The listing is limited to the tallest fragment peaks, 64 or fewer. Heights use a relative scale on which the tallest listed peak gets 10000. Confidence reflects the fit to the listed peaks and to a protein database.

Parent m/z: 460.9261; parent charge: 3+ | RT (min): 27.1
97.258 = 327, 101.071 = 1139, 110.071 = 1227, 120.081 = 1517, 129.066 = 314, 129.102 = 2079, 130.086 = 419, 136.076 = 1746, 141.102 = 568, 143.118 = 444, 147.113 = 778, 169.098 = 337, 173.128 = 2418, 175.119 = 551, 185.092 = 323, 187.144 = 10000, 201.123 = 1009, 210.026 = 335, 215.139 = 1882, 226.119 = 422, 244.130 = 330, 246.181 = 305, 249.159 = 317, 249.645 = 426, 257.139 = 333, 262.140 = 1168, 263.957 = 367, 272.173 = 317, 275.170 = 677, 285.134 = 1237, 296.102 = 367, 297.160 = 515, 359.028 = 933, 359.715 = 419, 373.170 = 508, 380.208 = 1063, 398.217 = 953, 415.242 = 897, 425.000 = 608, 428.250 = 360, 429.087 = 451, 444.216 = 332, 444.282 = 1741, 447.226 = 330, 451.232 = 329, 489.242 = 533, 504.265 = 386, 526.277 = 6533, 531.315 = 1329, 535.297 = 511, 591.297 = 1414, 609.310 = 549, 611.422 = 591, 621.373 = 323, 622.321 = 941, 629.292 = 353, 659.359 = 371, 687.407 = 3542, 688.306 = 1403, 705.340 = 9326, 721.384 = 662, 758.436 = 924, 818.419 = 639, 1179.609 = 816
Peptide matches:
1. HFLQPAGVSPSLK	99%
PTMs: none
Elemental formula: C64H101N17O17
Matched intensity: 36%
Bonds covered: 9 of 12
Precursor neutral mass: 1379.756 Da
Ions assigned:
101.071 → Imm-Q
110.071 → Imm-H
120.081 → Imm-F
129.102 → y1-H2O
130.086 → y1-NH3
147.113 → y1
226.119 → int PAG
244.130 → int GVS
257.139 → a2
285.134 → b2
380.208 → b3-H2O
398.217 → b3
415.242 → y12^3
428.250 → y9^2
444.282 → y4
526.277 → b4
531.315 → y5
687.407 → y7
758.436 → y8

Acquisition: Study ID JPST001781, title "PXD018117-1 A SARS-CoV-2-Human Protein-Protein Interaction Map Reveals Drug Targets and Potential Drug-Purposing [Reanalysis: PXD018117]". enzyme=trypsin. Recorded on Q Exactive Plus.